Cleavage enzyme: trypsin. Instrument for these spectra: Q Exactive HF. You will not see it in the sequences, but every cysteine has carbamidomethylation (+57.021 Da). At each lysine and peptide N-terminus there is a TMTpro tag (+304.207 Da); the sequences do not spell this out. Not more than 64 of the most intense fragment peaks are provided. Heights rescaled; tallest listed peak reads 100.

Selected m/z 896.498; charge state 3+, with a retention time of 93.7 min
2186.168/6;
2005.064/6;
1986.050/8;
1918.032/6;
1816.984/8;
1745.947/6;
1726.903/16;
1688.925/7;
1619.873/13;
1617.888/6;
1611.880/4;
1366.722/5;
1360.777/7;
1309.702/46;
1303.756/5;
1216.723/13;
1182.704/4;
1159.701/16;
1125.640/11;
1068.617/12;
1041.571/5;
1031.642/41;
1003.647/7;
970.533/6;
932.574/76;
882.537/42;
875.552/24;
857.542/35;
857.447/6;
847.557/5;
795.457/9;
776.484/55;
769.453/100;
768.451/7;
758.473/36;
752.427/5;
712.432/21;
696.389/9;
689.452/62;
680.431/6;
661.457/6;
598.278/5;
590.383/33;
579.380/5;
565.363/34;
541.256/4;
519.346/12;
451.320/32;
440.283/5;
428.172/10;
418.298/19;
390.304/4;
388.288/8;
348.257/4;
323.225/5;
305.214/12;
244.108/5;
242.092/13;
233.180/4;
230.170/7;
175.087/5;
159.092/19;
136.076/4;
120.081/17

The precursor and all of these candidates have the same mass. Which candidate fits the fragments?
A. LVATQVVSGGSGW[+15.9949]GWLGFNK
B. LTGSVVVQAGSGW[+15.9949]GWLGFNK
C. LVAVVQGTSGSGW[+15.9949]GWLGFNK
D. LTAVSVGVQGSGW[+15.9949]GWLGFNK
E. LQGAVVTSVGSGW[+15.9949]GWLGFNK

Result: D, LTAVSVGVQGSGW[+15.9949]GWLGFNK.

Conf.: 0.90
What each peak is: 120.081 [imm(F)] | 159.092 [imm(W)] | 244.108 [GW internal] | 305.214 [whole tag] | 390.304 [a1] | 418.298 [b1] | 451.320 [y1] | 519.346 [b2] | 565.363 [y2] | 590.383 [b3] | 661.457 [a4] | 689.452 [b4] | 712.432 [y3] | 752.427 [y4-NH3] | 758.473 [b5-H2O] | 769.453 [y4] | 776.484 [b5] | 847.557 [a6] | 857.542 [b6-H2O] | 875.552 [b6] | 882.537 [y5] | 932.574 [b7] | 1003.647 [a8] | 1031.642 [b8] | 1068.617 [y6] | 1125.640 [y7] | 1159.701 [b9] | 1216.723 [b10] | 1303.756 [b11] | 1360.777 [b12] | 1619.873 [b14]